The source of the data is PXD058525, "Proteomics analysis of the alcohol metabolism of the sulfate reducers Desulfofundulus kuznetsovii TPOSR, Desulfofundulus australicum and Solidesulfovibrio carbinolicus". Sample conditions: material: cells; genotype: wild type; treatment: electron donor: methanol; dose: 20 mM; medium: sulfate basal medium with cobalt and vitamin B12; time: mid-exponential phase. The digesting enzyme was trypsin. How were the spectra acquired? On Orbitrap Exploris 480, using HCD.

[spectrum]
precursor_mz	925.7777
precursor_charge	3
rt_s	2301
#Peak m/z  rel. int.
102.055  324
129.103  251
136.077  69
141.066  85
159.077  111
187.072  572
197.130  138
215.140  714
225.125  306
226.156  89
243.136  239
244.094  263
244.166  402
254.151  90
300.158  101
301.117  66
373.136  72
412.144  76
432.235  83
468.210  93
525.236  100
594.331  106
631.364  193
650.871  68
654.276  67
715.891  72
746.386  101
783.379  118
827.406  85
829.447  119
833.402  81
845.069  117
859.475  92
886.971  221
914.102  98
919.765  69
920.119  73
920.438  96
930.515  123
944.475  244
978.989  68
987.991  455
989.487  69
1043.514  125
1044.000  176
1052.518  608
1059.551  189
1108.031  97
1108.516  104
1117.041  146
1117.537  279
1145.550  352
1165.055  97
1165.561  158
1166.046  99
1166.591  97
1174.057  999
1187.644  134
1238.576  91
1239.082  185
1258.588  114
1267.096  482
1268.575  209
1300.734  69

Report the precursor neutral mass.
(m/z − 1.00728) × 3 = 2774.311 Da.

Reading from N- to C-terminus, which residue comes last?
That is lysine (K).

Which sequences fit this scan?
ELGEGGEESDDLDELKEALDKAGMPK
Conf.: confident
Not ruled out: n/a

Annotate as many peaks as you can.
244.166 = y2; 432.235 = y4; 631.364 = y6; 746.386 = y7; 859.475 = y8; 930.515 = y9; 1059.551 = y10; 1187.644 = y11; 594.331 = y11++; 1300.734 = y12; 650.871 = y12++; 829.447 = y15++; 886.971 = y16++; 944.475 = y17++; 987.991 = y18++; 1052.518 = y19++; 1117.041 = y20++; 1145.550 = y21++; 1174.057 = y22++; 1238.576 = y23++; 1267.096 = y24++; 845.069 = y24+++; 243.136 = b2; 300.158 = b3; 129.103 = y1-H2O; 226.156 = y2-H2O; 978.989 = y18-H2O++; 1043.514 = y19-H2O++; 1044.000 = y19-NH3++; 1108.031 = y20-H2O++; 1108.516 = y20-NH3++; 1165.055 = y22-H2O++; 1165.561 = y22-NH3++; 1258.588 = y24-NH3++; 225.125 = b2-H2O; 468.210 = b5-H2O; 525.236 = b6-H2O; 654.276 = b7-H2O; 102.055 = a1; 215.140 = a2; 919.765 = p-H2O+++; 159.077 = GE-CO internal; 187.072 = GE internal; 244.094 = GEG internal; 301.117 = GEGG internal; 373.136 = EGGE internal; 1117.537 = y20++ isotope; 1239.082 = y23++ isotope